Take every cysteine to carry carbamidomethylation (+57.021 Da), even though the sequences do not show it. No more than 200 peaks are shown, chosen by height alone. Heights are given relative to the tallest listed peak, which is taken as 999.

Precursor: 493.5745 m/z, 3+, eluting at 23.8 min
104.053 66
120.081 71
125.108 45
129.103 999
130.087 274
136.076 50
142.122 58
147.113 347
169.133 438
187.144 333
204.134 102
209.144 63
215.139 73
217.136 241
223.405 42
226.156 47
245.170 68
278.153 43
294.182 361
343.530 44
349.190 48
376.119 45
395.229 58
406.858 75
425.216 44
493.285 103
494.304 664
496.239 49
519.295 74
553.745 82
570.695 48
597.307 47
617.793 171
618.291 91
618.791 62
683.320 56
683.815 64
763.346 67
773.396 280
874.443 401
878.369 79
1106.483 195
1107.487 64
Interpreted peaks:
104.053 → imm M
129.103 → y1-H2O+
130.087 → y1-NH3+
147.113 → y1+
204.134 → y2+
217.136 → a2+
496.239 → y8++
553.745 → y9++
617.793 → y10++
618.291 → y10++ isotope
618.791 → y10++ 2nd isotope
683.320 → y11++
683.815 → y11++ isotope
763.346 → y6+
878.369 → y7+
1106.483 → y9+
1107.487 → y9+ isotope
Possible peptides:
  IMKDLDQCRDGK	very high, 99%
Monoisotopic mass: 1477.7017 Da; Precursor error: -0.0 ppm; Intensity explained: 45%; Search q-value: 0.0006; Source protein: Protein S100-A10 (S100A10, P60903); Position in protein: 55-66; Species: Homo sapiens; Observed mass: 1477.702 Da

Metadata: Sample from Homo sapiens. The sample: run type: fraction series; material: kidney cortex biopsy, pooled; fraction: gel slice 23. Digest: trypsin. Spectrometer: Q Exactive HF.